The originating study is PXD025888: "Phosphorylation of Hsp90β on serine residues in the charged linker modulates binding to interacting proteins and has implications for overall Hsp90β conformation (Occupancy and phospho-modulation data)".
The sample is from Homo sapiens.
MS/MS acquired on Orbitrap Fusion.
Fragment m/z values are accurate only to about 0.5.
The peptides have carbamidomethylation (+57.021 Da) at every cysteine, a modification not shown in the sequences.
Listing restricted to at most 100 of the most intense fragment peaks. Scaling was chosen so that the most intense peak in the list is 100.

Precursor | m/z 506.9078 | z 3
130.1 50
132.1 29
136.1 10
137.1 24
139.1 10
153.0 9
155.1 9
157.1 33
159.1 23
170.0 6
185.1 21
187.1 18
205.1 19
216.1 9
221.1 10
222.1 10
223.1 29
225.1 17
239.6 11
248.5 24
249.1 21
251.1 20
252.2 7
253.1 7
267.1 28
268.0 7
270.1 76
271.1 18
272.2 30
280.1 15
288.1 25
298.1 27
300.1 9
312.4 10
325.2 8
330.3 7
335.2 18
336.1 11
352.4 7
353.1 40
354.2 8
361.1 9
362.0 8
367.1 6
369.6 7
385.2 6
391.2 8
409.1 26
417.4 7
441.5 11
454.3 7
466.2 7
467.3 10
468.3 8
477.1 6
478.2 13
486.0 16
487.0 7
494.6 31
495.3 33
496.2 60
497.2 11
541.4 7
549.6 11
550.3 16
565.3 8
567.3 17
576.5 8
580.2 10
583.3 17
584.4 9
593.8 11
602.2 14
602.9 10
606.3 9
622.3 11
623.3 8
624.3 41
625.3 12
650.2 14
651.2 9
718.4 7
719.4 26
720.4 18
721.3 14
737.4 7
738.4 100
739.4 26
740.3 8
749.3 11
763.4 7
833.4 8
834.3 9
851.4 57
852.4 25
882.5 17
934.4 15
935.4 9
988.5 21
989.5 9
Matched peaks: y1 +R[+10.0083] 185.1 | y2 +S 272.2 | y3 +H 409.1 | y4 +S 496.2 | y5 +A 567.3 | y7 +NG 738.4 | y7^2 369.6 | y8 +I 851.4 | y9 +H 988.5 | y9^2 494.6 | y8-18 833.4 | b2-18 298.1 | b3-18 385.2 | b6-18 763.4 | b8-18 934.4 | a2 288.1 | b6^2 or y3-18 391.2 | y6 or b11^2 624.3 | imm(W) 159.1 | y4 isotope 497.2 | y7 isotope 739.4 | y8 isotope 852.4 | b8-18 isotope 935.4 | y9 isotope 989.5
Proposed peptide: EWSQHINGASHSR[+10.0083] - very strong
Elemental formula: C57[13C]6H93N19[15N]4O21
Mass error: +1.1 ppm
Source protein: Matrin-3 (MATR3, P43243)
Location: 305-317
Residues whose order the peaks leave open: E1-Q4, N7-G8